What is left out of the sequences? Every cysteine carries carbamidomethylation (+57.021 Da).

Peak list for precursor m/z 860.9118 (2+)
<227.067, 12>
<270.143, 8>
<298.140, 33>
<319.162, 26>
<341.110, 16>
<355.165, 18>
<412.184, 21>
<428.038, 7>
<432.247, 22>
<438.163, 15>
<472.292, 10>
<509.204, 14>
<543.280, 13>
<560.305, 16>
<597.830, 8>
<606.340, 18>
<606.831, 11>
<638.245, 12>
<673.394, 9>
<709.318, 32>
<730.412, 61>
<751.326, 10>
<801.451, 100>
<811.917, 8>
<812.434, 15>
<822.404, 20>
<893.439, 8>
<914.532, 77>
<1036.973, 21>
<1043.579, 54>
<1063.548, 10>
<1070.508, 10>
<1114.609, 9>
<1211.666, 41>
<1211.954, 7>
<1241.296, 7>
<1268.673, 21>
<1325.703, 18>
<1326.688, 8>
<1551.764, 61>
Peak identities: 298.140 is b_3-H3PO4 | 319.162 is y_3 | 355.165 is b_4-H3PO4 | 412.184 is b_5-H3PO4 | 432.247 is y_4 | 543.280 is y_5-NH3 | 560.305 is y_5 | 597.830 is y_12-NH3(2+) | 606.340 is y_12(2+) | 673.394 is y_6 | 709.318 is b_8-H3PO4 | 730.412 is y_7 | 801.451 is y_8 | 811.917 is precursor-H3PO4(2+) | 822.404 is b_9-H3PO4 | 893.439 is b_10-H3PO4 | 914.532 is y_9 | 1043.579 is y_10 | 1063.548 is b_12-H3PO4 | 1114.609 is y_11 | 1211.666 is y_12 | 1268.673 is y_13 | 1325.703 is y_14
ID: VS[Phospho]EGGPAEIAGLQIGDK (very high, 99%)
Molecular formula: C70H118N19O29P; Theoretical neutral mass: 1719.8080 Da; Precursor error: +0.6 ppm; Explained intensity: 73%; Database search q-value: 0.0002; Source protein: Tax1-binding protein 3 (TAX1BP3, O14907); Location: 60-76; Organism: Homo sapiens

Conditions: Sample source (organism): Homo sapiens. For digestion, trypsin was used. Acquisition instrument: Q Exactive HF-X. Multiply charged fragments may be listed at their singly charged m/z, since the data were charge-deconvoluted.